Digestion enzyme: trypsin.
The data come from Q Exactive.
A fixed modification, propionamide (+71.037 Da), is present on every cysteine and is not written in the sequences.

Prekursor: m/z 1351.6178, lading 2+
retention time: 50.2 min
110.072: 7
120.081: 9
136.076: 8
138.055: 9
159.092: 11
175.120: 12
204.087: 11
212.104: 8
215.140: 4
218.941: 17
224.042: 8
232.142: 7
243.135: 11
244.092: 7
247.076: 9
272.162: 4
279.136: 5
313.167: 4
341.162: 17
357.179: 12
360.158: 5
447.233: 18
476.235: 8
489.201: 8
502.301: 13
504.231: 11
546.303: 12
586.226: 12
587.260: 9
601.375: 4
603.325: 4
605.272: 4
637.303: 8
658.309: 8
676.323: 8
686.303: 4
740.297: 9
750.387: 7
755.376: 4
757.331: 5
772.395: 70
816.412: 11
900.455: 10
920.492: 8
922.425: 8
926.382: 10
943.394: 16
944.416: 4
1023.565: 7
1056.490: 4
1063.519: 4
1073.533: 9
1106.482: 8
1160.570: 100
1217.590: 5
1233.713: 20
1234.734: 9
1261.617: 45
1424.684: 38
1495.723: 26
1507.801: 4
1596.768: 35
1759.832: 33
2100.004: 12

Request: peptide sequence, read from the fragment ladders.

The 2+ precursor ion, m/z 1351.6178, has neutral mass 2701.221 Da.

y series | from C-terminus | start H2O + H+ (19.018):
y1 175.120: +156.102 = R
y2 232.142: +57.022 = G
y4 447.233: +215.091 = a gap that fits N + T, or Q + S (order open)
y5 546.303: +99.070 = V
y7 772.395: +226.092 = a gap that fits E + P (order open)
y8 900.455: +128.060 = Q
y9 1063.519: +163.064 = Y
y10 1160.570: +97.051 = P
y11 1261.617: +101.047 = T
y12 1424.684: +163.067 = Y
y13 1495.723: +71.039 = A
y14 1596.768: +101.045 = T
y15 1759.832: +163.064 = Y
y(n) 2100.004: +340.172 = an unresolved gap
Delta (MH+ - last y): 602.22 = an unresolved gap

With a proton (1.007) as the starting point, the b ladder from the N-terminus reads:
b2 247.076: +246.069 = a gap that fits D + M (order open)
b3 360.158: +113.082 = L/I
b4 489.201: +129.043 = E
b(n) 757.331: +268.130 = an unresolved gap
b(n) 943.394: +186.063 = W

b 489.201 plus y 2100.004 differs from the neutral mass plus two protons by 114.03 = N
b 757.331 plus y 2100.004 differs from the neutral mass plus two protons by 154.10 = an unresolved gap

Sequence with mass gaps: [gap 246.069]LEN[gap 154.10]WYTAYTPYQ[gap 226.092]V[gap 215.091]GR. L is written for L/I.

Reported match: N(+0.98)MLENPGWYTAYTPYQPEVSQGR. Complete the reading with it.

246.069 Da is N(+0.98)M, whose residues add up to 246.067.
154.10 Da is PG, whose residues add up to 154.074.
226.092 Da is PE, whose residues add up to 226.095.
215.091 Da is SQ, whose residues add up to 215.091.
Calculated mass 2701.212 Da; observed 2701.221 Da.

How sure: 98%
Ions assigned: 136.076: immonium Y; 159.092: immonium W; 175.120: y1; 212.104: internal NP; 215.140: internal LE-CO; 232.142: y2; 243.135: internal LE; 244.092: internal EN; 247.076: b2; 341.162: internal PGW; 357.179: internal LEN; 360.158: b3; 447.233: y4; 489.201: b4; 546.303: y5; 586.226: b5-NH3; 605.272: internal PGWYT; 658.309: y6-NH3; 740.297: b7-NH3; 755.376: y7-NH3; 757.331: b7; 772.395: y7; 900.455: y8; 926.382: b8-NH3; 943.394: b8; 1063.519: y9; 1160.570: y10; 1261.617: y11; 1424.684: y12; 1495.723: y13; 1596.768: y14; 1759.832: y15; 2100.004: y18